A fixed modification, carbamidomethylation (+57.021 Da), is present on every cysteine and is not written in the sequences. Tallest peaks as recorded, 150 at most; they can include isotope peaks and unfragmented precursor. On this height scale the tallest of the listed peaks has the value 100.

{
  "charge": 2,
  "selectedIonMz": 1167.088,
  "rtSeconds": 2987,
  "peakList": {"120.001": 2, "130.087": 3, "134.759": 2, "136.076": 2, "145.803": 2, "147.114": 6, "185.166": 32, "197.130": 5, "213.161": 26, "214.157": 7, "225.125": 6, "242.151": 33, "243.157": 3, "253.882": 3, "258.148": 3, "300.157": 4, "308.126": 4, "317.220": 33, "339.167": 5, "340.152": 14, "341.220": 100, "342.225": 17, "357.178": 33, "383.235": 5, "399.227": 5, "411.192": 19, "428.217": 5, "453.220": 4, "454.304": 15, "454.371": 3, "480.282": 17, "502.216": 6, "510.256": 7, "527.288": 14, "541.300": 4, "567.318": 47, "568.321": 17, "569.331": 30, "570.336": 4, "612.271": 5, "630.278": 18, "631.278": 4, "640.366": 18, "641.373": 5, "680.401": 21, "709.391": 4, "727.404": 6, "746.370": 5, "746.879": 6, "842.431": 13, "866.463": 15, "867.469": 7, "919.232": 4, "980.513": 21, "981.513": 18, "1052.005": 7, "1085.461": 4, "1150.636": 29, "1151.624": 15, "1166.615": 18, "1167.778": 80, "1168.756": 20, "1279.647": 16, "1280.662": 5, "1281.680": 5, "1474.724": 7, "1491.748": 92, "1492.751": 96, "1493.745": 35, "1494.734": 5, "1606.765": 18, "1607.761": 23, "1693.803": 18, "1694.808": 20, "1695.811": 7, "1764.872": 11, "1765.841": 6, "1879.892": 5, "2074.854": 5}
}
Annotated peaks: 341.220 b(3), 1492.751 y(14) M+1, 1491.748 y(14), 567.318 y(5), 1493.745 y(14) M+2, 242.151 int IQ, 357.178 int QLN(+0.98), 317.220 y(3), 185.166 a(2), 569.331 b(5), 213.161 b(2), 1607.761 y(15) M+1, 980.513 y(9), 680.401 y(6), 1694.808 y(16) M+1, 640.366 b(6), 1606.765 y(15), 981.513 y(9) M+1, 1693.803 y(16), 568.321 y(5) M+1, 480.282 y(4), 342.225 b(3) M+1, 1279.647 y(12), 866.463 y(8), 454.304 b(4), 842.431 b(8), 1695.811 y(16) M+2, 867.469 y(8) M+1, 1052.005 y(20)-H2O++, 214.157 int IQ-CO, 1474.724 y(14)-NH3, 727.404 b(7), 147.114 y(1), 1280.662 y(12) M+1, 428.217 int QLN(+0.98)A, 746.370 y(14)++, 641.373 b(6) M+1, 570.336 b(5) M+1, 300.157 int LN(+0.98)A, 709.391 b(7)-H2O, 308.126 int SYG, 243.157 int IQ M+1, 130.087 y(1)-NH3, 136.076 Y immonium
Likeliest peptide: VIQLN(+0.98)ASDPDEGLNGEISYGIK
How sure: 0.99
Modifications: deamidation on N5; Molecular formula: C101H161N25O38; Theoretical neutral mass: 2332.1434 Da; Bond coverage: 15 of 21; Protein: Protocadherin alpha-12 (PCDHA12, Q9UN75); Precursor neutral mass: 2332.161 Da; Residues whose order the peaks leave open: V1-I2, P9-D10, E11-L13, G15-E16, G20-I21

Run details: Species sampled: Homo sapiens. Protease used: trypsin. Fragmentation | HCD.